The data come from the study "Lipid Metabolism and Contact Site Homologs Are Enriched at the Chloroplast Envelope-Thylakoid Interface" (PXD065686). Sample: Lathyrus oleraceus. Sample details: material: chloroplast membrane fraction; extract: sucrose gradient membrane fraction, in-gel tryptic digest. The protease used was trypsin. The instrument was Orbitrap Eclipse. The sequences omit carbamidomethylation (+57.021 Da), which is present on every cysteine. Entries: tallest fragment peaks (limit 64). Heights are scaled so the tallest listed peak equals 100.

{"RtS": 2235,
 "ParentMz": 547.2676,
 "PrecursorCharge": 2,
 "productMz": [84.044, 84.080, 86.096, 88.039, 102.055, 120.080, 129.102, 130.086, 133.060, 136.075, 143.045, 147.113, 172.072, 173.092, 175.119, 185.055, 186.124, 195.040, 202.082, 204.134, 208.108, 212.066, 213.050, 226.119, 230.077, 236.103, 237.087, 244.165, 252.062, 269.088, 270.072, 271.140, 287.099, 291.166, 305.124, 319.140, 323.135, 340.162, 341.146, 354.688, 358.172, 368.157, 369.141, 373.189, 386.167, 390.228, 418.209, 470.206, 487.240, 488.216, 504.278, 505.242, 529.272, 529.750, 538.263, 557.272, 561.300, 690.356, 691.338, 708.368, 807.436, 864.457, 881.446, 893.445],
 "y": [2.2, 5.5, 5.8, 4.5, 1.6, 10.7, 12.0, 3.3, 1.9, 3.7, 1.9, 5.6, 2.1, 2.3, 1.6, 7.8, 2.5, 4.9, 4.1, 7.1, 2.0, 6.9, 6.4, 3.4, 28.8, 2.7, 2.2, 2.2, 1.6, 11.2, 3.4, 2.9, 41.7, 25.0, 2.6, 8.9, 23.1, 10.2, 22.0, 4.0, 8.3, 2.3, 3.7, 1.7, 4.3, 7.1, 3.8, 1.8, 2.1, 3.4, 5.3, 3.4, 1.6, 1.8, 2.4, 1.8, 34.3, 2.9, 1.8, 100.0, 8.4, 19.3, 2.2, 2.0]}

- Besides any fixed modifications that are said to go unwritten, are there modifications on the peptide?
  None to report.

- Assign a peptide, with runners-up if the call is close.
  DNGVFGNVSGK (very strong)

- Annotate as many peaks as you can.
  * 147.113 = y_1+
* 204.134 = y_2+
* 291.166 = y_3+
* 504.278 = y_5+
* 561.300 = y_6+
* 708.368 = y_7+
* 354.688 = y_7++
* 807.436 = y_8+
* 864.457 = y_9+
* 230.077 = b_2+
* 287.099 = b_3+
* 386.167 = b_4+
* 129.102 = y_1-H2O+
* 130.086 = y_1-NH3+
* 186.124 = y_2-H2O+
* 690.356 = y_7-H2O+
* 691.338 = y_7-NH3+
* 212.066 = b_2-H2O+
* 213.050 = b_2-NH3+
* 269.088 = b_3-H2O+
* 270.072 = b_3-NH3+
* 368.157 = b_4-H2O+
* 369.141 = b_4-NH3+
* 88.039 = a_1+
* 202.082 = a_2+
* 358.172 = a_4+
* 538.263 = p-H2O++
* 172.072 = NG internal
* 271.140 = NGV internal
* 319.140 = FGN internal
* 418.209 = NGVF internal
* 84.080 = imm K-NH3
* 120.080 = imm F